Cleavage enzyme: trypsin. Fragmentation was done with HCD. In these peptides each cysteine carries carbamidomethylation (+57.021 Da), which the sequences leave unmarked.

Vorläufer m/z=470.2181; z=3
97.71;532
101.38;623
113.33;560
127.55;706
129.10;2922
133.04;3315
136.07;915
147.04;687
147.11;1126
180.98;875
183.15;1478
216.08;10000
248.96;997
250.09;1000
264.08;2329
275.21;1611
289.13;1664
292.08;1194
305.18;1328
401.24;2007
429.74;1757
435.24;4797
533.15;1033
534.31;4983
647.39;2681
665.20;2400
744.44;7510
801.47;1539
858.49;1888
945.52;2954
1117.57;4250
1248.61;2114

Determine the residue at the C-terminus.
It is lysine (K).

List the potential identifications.
CMGDSGGPLVCKK
Confidence: 0.99
Not ruled out: none close

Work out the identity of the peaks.
147.11: y1
275.21: y2
435.24: y3
534.31: y4
647.39: y5
744.44: y6
801.47: y7
401.24: y7^2
858.49: y8
429.74: y8^2
945.52: y9
1117.57: y11
1248.61: y12
292.08: b2
665.20: b7
129.10: y1-H2O
533.15: b5-H2O
133.04: a1
264.08: a2
289.13: CK internal